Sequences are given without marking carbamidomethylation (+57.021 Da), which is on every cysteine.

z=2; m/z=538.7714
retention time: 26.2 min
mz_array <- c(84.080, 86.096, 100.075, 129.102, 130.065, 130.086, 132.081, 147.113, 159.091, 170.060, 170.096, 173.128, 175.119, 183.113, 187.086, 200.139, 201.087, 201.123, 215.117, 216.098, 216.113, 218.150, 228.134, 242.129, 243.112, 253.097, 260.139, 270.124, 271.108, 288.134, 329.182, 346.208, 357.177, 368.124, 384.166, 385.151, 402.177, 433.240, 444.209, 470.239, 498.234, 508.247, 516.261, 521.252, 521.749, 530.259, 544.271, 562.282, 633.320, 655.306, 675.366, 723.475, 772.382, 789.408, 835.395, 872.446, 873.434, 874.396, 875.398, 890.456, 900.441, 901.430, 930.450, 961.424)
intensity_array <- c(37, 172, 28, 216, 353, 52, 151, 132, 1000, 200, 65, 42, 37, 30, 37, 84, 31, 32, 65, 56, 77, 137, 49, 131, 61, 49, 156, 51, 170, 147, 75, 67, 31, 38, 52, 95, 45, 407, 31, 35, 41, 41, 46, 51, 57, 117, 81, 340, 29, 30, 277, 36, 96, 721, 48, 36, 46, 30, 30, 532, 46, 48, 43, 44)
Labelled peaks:
84.08	Imm-K-NH3
86.10	Imm-L/I
129.10	y(1)-H2O
130.09	y(1)-NH3
147.11	y(1)
159.09	Imm-W
200.14	y(2)-H2O
201.12	y(2)-NH3
216.10	int. TN
218.15	y(2)
228.13	int. NL
260.14	a(2)
270.12	b(2)-H2O
288.13	b(2)
329.18	y(3)-NH3
346.21	y(3)
357.18	int. NLE
384.17	b(3)-H2O
385.15	b(3)-NH3
402.18	b(3)
433.24	y(4)
444.21	int. NLES
498.23	b(4)-NH3
530.26	parent-NH3²⁺
544.27	y(5)-H2O
562.28	y(5)
675.37	y(6)
772.38	y(7)-NH3
789.41	y(7)
872.45	y(8)-H2O
873.43	y(8)-NH3
890.46	y(8)
Candidate sequences:
1) WTNLESQAK (99%)
Molecular formula: C47H73N13O16; Calculated monoisotopic mass: 1075.5298 Da; Precursor mass error: -1.5 ppm; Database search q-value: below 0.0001; Measured neutral mass: 1075.528 Da

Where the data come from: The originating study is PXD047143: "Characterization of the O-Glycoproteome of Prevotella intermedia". Biological source: Prevotella intermedia ATCC 25611 = DSM 20706. Conditions of this sample: strain: ATCC 25611. Proteolysis: trypsin. Instrument for these spectra: Orbitrap Fusion Lumos.